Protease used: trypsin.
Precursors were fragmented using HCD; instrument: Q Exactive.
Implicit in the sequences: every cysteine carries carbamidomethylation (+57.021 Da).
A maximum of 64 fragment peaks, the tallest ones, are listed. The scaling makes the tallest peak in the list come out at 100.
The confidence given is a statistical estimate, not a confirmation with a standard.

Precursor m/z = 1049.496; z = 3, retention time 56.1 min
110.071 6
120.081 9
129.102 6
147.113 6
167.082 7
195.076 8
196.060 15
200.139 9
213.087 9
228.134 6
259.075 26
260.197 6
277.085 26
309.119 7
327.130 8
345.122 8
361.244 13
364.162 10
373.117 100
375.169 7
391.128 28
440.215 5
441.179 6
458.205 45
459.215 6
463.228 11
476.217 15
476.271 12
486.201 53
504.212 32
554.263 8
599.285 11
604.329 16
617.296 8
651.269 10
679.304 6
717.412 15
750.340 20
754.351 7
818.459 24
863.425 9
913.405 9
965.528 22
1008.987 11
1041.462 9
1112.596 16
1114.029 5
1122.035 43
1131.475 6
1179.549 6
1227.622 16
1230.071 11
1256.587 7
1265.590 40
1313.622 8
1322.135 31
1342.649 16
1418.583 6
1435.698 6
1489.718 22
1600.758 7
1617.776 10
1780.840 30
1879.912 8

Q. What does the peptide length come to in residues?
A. Its length is 26 residues.

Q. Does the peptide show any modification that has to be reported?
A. Yes, it is modified: oxidation on M2.

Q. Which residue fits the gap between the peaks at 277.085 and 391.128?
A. A difference of 114.043 is observed; it matches asparagine (N), residue mass 114.043.

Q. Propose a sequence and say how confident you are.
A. EM[Oxidation]NLIATDPEHVYQFDDFFTLQDTLK (99%)

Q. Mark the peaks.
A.
373.117,b3-H2O
486.201,b4-H2O
1122.035,y18^2
1265.590,y21^2
504.212,b4
1322.135,y22^2
1780.840,y14
391.128,b3
259.075,b2-H2O
277.085,b2
818.459,y7
1489.718,y12
965.528,y8
1112.596,y9
1227.622,y10
604.329,y5
1342.649,y11
476.217,a4
717.412,y6
361.244,y3
476.271,y4
1230.071,y20^2
599.285,b5-H2O
1008.987,y16^2
463.228,internal-PEHV
1617.776,y13
364.162,internal-PEH
200.139,internal-NL-CO
213.087,b2-CH4SO
120.081,imm(F)
617.296,b5
327.130,b3-CH4SO
1879.912,y15
1313.622,y22-NH3^2
754.351,internal-PEHVYQ
1600.758,y13-NH3
1256.587,y21-H2O^2
375.169,internal-M[Oxidation]NL
147.113,y1
1435.698,y24^2
260.197,y2
110.071,imm(H)
1179.549,y19^2
129.102,y1-H2O
228.134,internal-NL
440.215,b4-CH4SO

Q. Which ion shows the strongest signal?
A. The annotation at m/z 373.117 is b3-H2O, which stands for the first 3 residues (EMN), charge 1+ after loss of water.

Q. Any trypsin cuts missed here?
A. Missed sites: 0.